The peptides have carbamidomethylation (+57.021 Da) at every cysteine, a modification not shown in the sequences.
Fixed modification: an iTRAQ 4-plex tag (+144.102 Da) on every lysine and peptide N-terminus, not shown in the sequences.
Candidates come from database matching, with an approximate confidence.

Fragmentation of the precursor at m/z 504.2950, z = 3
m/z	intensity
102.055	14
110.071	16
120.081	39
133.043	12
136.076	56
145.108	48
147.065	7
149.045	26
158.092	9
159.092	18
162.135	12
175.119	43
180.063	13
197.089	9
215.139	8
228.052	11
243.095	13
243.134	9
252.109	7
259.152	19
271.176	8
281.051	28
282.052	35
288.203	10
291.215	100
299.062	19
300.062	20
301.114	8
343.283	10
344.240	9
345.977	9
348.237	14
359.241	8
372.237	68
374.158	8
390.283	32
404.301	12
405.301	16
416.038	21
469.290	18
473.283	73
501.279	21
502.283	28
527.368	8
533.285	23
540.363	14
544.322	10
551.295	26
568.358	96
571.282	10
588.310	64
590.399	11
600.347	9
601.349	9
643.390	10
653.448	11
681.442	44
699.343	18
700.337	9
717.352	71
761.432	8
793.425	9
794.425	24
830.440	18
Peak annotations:
  568.358 b(4)
  473.283 y(4)
  717.352 y(6)
  372.237 b(2)
  588.310 y(5)
  145.108 intact tag
  681.442 b(5)
  175.119 y(1)
  259.152 b(1)
  469.290 b(3)
  830.440 y(7)
  699.343 y(6)-H2O
  102.055 immonium E
  540.363 a(4)
  653.448 a(5)
  571.282 y(5)-NH3
  288.203 y(2)
  344.240 a(2)
  243.134 internal IE
  158.092 y(1)-NH3
  215.139 internal IE-CO
  301.114 internal N[Deamidated]GQ
  271.176 y(2)-NH3
Leading candidate: NLPVLIEN[Deamidated]GQLR
ID confidence: very high
Could also be: n/a
Mods: deamidation on N8
Calculated mass: 1509.8637 Da
Precursor mass error: -0.3 ppm
Intensity explained: 47%
Protein match: Indoleamine 2,3-dioxygenase 1 (Ido1, P28776)
Location: 49-60
Neutral mass: 1509.863 Da
Residues whose order the peaks leave open: G9-Q10

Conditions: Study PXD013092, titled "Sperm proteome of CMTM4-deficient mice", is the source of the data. organism=Mus musculus. Cmtm4 knockout mice made by CRISPR-Cas9 show male infertility. Sperm proteins from pooled knockout and wild-type mice were compared by iTRAQ-labelled quantitative proteomics. Proteolysis was carried out with trypsin. Recorded on Q Exactive.